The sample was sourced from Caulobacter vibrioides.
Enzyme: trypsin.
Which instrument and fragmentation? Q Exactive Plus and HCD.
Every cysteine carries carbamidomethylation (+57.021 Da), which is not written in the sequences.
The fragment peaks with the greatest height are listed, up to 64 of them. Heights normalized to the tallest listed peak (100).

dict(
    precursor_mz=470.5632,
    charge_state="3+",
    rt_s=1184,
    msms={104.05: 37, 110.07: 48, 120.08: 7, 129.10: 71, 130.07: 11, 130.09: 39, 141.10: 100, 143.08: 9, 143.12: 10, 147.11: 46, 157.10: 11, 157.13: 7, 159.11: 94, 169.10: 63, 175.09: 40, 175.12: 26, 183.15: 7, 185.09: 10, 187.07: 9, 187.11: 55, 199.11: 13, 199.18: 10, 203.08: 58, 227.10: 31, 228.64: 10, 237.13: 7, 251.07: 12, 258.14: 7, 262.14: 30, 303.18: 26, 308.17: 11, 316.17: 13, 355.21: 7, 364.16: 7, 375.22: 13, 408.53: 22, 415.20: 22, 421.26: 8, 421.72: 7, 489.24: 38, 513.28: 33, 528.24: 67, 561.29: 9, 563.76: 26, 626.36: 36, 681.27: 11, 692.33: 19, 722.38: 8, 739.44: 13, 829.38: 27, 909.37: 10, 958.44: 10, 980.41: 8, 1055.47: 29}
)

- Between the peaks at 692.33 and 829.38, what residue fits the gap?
  Gap: 137.05 | Match: histidine (H) | Residue mass: 137.06

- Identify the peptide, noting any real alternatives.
  VSPAPEHMADIDK
Chance of being right: 0.99

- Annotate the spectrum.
  104.05 → imm(M)
110.07 → imm(H)
129.10 → y1-H2O
130.09 → y1-NH3
147.11 → y1
157.10 → internal SP-CO
159.11 → a2
169.10 → b2-H2O
185.09 → internal SP
187.07 → internal AD
187.11 → b2
199.11 → internal PE-CO
227.10 → internal PE
262.14 → y2
364.16 → internal PEH
375.22 → y3
408.53 → y11 3+
415.20 → y7 2+
528.24 → y9 2+
561.29 → y5
563.76 → y10 2+
681.27 → internal PEHMAD
692.33 → y6
829.38 → y7
958.44 → y8
1055.47 → y9
Probably mixed in: MALLGTHAK (2+), giving b2 203.08, b3 316.17, y3 355.21, y5 513.28, y6 626.36